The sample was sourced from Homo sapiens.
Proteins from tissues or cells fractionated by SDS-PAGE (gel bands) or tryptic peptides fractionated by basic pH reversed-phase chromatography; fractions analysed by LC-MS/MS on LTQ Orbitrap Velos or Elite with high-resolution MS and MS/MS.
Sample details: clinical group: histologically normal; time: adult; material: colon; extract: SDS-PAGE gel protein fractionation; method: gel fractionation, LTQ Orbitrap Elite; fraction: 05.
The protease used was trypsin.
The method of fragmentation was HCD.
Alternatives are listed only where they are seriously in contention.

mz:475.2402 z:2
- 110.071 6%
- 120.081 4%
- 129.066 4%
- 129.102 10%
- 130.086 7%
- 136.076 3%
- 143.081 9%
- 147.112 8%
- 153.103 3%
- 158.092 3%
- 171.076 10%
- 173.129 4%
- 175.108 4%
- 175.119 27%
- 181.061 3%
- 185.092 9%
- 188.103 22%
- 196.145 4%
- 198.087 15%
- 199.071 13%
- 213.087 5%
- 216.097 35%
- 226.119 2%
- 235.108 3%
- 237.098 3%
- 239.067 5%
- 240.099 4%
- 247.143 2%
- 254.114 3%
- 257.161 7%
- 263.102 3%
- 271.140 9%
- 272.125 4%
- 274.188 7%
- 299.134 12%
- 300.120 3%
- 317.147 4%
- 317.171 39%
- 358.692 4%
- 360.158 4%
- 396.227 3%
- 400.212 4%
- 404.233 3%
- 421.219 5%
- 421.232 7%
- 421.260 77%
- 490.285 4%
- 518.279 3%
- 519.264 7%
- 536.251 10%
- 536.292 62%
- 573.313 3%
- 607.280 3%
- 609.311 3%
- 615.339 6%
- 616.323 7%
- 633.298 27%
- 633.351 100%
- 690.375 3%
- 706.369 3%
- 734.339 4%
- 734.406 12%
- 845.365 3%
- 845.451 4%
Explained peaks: y1 175.119, y2 274.188, y3 421.260, y4 536.292, y5^2 317.171, b2 216.097, b3 317.147, y1-NH3 158.092, y2-NH3 257.161, y3-NH3 404.233, y4-NH3 519.264, y6-H2O^2 358.692, b2-H2O 198.087, b2-NH3 199.071, b3-H2O 299.134, b3-NH3 300.120, a2 188.103, int. PN[+0.9840]-CO 185.092, int. PN[+0.9840] 213.087, int. N[+0.9840]F-CO 235.108, int. FV 247.143, int. N[+0.9840]F 263.102, int. PN[+0.9840]F 360.158, imm F 120.081
Potential peptides:
  NTTPN[+0.9840]FVR, probability 99%
PTMs: deamidation on N5
Formula: C41H64N12O14
Monoisotopic mass: 948.4665 Da
Error: -0.7 ppm
Bonds covered: 6 of 7
Protein's organism: Homo sapiens